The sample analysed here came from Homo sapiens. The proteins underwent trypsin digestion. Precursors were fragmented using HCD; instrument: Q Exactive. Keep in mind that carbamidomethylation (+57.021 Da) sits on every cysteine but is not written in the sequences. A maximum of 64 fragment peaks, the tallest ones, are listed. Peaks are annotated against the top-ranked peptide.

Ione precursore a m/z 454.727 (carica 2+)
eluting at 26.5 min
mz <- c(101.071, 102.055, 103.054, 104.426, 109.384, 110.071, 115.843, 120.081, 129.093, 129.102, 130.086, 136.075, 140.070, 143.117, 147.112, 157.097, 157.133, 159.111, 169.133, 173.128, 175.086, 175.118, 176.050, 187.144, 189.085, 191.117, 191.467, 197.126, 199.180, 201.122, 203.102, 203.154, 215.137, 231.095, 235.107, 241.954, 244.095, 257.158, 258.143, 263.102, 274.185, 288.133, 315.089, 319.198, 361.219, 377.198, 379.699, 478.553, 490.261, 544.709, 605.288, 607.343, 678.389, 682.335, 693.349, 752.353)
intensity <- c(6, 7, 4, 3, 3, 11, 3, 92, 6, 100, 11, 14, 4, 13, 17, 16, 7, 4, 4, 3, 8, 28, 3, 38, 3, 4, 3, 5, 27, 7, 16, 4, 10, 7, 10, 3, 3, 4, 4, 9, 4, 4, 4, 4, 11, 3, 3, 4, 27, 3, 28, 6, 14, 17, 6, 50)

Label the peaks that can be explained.
175.118 = y1 +R, 274.185 = y2 +V, 361.219 = y3 +S, 490.261 = y4 +E, 605.288 = y5 +D, 752.353 = y6 +F, 157.097 = b2 +GV, 257.158 = y2-NH3, 129.102 = a2, 235.107 = int(FD-CO), 263.102 = int(FD), 102.055 = imm(E), 120.081 = imm(F)

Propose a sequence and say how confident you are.
#1 GVFDESVR - 99%

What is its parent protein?
Integrator complex subunit 5 (INTS5, Q6P9B9), residues 79 to 86.

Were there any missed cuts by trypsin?
No missed cleavages.

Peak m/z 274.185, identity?
Peak at m/z 274.185, assigned y2: the last 2 residues (VR), charge 1+.

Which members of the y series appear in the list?
y1, y2, y3, y4, y5 and y6.